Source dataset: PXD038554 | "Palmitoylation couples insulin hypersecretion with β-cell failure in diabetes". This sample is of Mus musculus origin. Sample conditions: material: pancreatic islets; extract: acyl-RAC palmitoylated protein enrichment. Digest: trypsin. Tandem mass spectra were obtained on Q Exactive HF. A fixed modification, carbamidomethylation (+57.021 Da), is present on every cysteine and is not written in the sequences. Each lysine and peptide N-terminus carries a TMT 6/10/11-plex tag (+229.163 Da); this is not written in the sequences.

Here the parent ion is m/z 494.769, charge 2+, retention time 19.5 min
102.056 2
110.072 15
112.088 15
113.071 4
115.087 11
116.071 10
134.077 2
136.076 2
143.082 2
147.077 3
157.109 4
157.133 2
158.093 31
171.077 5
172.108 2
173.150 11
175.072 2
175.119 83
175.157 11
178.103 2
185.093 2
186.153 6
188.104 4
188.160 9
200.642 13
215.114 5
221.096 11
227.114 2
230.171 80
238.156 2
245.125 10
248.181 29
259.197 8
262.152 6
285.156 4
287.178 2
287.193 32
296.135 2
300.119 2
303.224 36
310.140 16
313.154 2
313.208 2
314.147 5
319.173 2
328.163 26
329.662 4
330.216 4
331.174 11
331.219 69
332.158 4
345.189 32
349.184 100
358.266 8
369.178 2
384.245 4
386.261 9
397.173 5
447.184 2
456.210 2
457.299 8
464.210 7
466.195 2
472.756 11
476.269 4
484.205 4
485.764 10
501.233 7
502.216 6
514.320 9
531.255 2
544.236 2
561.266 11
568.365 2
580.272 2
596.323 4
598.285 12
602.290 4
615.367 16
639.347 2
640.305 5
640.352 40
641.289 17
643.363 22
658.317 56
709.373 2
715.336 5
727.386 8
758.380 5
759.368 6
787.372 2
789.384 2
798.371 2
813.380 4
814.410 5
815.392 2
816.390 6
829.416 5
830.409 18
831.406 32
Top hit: TPPDSSR - near certain
Elemental formula: C38[13C]4H70N11[15N]O15
Calculated mass: 987.5188 Da
Intensity explained: 56%
Bonds covered: 6 of 6
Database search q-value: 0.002
Protein: Synaptotagmin-5 (Syt5, Q9R0N5)
Protein positions: 15-21
Species: Mus musculus
Stretches of unproven order: none
Matched peaks: 349.184 y(3), 175.119 y(1), 230.171 cleaved tag, 331.219 b(1), 658.317 y(6), 640.352 b(4), 303.224 a(1), 158.093 y(1)-NH3, 641.289 y(6)-NH3, 310.140 int(PPD), 112.088 imm(R-NH3), 561.266 y(5), 331.174 y(3)-H2O, 485.764 p-H2O^2, 245.125 y(2)-NH3, 727.386 b(5), 464.210 y(4), 262.152 y(2), 640.305 y(6)-H2O, 397.173 int(PPDS), 814.410 b(6), 332.158 y(3)-NH3, 484.205 int(PPDSS), 157.109 y(1)-H2O, 329.662 y(6)^2, 147.077 int(SS-CO), 300.119 int(PDS), 447.184 y(4)-NH3, 709.373 b(5)-H2O, 175.072 int(SS), 544.236 y(5)-NH3